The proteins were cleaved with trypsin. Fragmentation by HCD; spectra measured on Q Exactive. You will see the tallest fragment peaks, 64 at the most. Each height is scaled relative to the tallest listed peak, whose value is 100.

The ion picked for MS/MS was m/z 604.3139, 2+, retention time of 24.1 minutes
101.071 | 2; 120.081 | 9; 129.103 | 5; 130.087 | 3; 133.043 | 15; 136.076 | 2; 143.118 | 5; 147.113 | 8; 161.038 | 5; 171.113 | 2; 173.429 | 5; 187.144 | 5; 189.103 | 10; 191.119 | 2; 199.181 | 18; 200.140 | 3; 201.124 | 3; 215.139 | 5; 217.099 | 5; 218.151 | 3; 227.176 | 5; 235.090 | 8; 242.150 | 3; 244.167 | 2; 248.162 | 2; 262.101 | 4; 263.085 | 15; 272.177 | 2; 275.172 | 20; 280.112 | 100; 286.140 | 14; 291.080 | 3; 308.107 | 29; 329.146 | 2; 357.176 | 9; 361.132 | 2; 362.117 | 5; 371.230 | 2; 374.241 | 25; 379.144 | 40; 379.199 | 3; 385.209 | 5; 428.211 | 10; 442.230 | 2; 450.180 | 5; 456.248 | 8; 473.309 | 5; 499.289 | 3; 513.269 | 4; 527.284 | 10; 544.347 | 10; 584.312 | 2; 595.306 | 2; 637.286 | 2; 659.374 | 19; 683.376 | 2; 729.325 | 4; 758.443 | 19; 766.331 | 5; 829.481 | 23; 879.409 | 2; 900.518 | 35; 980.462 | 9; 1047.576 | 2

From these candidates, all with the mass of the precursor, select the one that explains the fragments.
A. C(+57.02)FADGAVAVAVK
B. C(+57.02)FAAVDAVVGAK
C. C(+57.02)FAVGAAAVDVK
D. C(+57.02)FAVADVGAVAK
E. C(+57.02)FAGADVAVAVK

B - C(+57.02)FAAVDAVVGAK. Tally of matched b and y ions: 6 for A, 14 for B, 6 for C, 9 for D and 6 for E.

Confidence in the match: 0.99
Fragment ions:
120.081 → imm. F
129.103 → y1-H2O
130.087 → y1-NH3
133.043 → a1
143.118 → int(AV-CO)
147.113 → y1
171.113 → int(AV)
200.140 → y2-H2O
201.124 → y2-NH3
218.151 → y2
242.150 → int(AAV)
275.172 → y3
280.112 → a2
286.140 → int(AVD)
308.107 → b2
357.176 → int(AAVD)
361.132 → b3-H2O
374.241 → y4
379.144 → b3
385.209 → int(VDAV)
450.180 → b4
473.309 → y5
544.347 → y6
595.306 → prec-H2O++
659.374 → y7
758.443 → y8
829.481 → y9
900.518 → y10
1047.576 → y11